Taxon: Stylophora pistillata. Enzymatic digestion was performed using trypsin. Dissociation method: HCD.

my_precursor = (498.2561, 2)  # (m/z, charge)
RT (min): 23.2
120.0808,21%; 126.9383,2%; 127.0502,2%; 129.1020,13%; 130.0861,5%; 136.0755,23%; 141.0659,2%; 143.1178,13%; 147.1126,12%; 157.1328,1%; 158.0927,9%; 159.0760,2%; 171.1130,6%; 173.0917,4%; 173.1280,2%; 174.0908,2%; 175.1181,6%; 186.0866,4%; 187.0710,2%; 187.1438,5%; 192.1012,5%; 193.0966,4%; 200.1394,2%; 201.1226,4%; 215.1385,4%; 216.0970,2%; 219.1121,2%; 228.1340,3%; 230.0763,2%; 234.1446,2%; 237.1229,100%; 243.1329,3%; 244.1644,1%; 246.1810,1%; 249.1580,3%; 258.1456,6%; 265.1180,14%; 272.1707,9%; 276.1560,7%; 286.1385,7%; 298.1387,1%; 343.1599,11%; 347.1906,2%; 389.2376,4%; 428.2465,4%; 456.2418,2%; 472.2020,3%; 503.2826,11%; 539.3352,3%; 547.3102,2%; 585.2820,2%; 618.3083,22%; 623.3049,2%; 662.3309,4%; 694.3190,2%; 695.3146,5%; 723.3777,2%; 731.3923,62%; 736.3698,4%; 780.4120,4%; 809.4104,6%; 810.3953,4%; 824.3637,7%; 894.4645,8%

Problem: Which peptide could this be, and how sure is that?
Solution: TYIDNLEK (high, 99%)

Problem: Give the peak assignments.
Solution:
| m/z | ion |
|---|---|
| 129.1020 | y1-H2O |
| 130.0861 | y1-NH3 |
| 136.0755 | immonium Y |
| 147.1126 | y1 |
| 200.1394 | internal NL-CO |
| 215.1385 | internal LE-CO |
| 228.1340 | internal NL |
| 230.0763 | internal DN |
| 237.1229 | a2 |
| 243.1329 | internal LE |
| 258.1456 | y2-H2O |
| 265.1180 | b2 |
| 276.1560 | y2 |
| 343.1599 | internal IDN |
| 389.2376 | y3 |
| 456.2418 | internal IDNL |
| 472.2020 | internal DNLE |
| 503.2826 | y4 |
| 618.3083 | y5 |
| 731.3923 | y6 |

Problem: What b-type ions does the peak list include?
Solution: b2.

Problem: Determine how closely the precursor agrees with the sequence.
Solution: The theoretical m/z is 498.2558, which gives an error of +0.5 ppm.